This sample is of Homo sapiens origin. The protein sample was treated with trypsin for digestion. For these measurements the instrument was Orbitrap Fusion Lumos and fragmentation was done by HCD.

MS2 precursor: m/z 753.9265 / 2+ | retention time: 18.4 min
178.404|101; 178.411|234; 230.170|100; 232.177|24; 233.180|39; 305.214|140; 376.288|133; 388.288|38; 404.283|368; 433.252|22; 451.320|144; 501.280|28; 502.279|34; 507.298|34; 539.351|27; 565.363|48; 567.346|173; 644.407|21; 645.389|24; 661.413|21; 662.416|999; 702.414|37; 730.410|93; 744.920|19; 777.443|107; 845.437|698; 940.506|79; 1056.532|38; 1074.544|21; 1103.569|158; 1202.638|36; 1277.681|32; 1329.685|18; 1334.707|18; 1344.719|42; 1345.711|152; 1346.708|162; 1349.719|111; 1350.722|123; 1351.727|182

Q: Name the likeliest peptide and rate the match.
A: (+304.21)-VYYDPNK(+304.21) (99%)

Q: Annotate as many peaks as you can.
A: 305.214 is cleaved tag; 376.288 is a(1); 404.283 is b(1); 451.320 is y(1); 539.351 is a(2); 565.363 is y(2); 567.346 is b(2); 644.407 is y(3)-H2O; 645.389 is y(3)-NH3; 662.416 is y(3); 702.414 is a(3); 730.410 is b(3); 744.920 is p-H2O^2; 777.443 is y(4); 845.437 is b(4); 940.506 is y(5); 1056.532 is b(6); 1103.569 is y(6)